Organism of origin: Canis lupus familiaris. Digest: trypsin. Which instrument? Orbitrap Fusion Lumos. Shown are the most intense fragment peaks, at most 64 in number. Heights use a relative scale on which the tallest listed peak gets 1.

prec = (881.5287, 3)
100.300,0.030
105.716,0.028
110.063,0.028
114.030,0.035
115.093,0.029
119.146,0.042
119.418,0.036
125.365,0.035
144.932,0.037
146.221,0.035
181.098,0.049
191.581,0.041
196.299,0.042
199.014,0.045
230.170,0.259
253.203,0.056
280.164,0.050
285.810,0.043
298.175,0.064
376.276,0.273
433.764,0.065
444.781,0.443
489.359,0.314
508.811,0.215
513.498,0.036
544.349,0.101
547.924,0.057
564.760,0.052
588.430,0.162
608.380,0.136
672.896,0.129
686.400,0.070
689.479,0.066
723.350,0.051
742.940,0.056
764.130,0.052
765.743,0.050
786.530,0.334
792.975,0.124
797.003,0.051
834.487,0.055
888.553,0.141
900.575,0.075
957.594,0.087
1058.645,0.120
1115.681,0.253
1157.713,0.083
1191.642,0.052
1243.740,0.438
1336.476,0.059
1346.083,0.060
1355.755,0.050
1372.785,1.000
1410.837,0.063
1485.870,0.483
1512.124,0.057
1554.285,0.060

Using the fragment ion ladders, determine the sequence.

Converting the precursor at m/z 881.5287 (3+) to neutral mass gives 2641.564 Da.

In the y series, reading runs from the C-terminus and begins at water plus a proton (19.018):
y1 376.276: +357.258 = K(+229.16)
y2 489.359: +113.083 = L/I
y3 588.430: +99.071 = V
y4 689.479: +101.049 = T
y5 786.530: +97.051 = P
y6 900.575: +114.045 = N
y7 957.594: +57.019 = G
y8 1058.645: +101.051 = T
y9 1157.713: +99.068 = V
How far from the last y ion to MH+? 1484.86 = an unassigned stretch

b ions in order from the N-terminus, measured from a proton (1.007):
b(n) 888.553: +887.546 = an unassigned stretch
b(n) 1115.681: +227.128 = possibly A + R, or L/I + N, or Q + V
b(n) 1243.740: +128.059 = Q
b(n) 1372.785: +129.045 = E
b(n) 1485.870: +113.085 = L/I

From these steps alone: [gap 887.546][gap 227.128]QELVTGNPTVLK(tmt). L = Leu or Ile.

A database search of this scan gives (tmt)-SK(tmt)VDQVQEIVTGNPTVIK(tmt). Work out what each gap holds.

Gap 887.546 -> (tmt)-SK(tmt)VD (887.548)
Gap 227.128 -> QV (227.127)
Its calculated mass is 2641.562 Da, and the precursor gives 2641.564.

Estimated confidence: 99%
Peak labels:
| m/z | ion |
|---|---|
| 376.276 | y(1) |
| 489.359 | y(2) |
| 588.430 | y(3) |
| 689.479 | y(4) |
| 786.530 | y(5) |
| 900.575 | y(6) |
| 957.594 | y(7) |
| 1058.645 | y(8) |
| 1157.713 | y(9) |
| 888.553 | b(4) |
| 444.781 | b(4)^2 |
| 508.811 | b(5)^2 |
| 1115.681 | b(6) |
| 1243.740 | b(7) |
| 1372.785 | b(8) |
| 1485.870 | b(9) |
| 792.975 | b(10)^2 |
| 1355.755 | b(8)-NH3 |
| 834.487 | b(11)-H2O^2 |
| 280.164 | internal-PTV-H2O |
| 298.175 | internal-PTV |
| 230.170 | whole tag |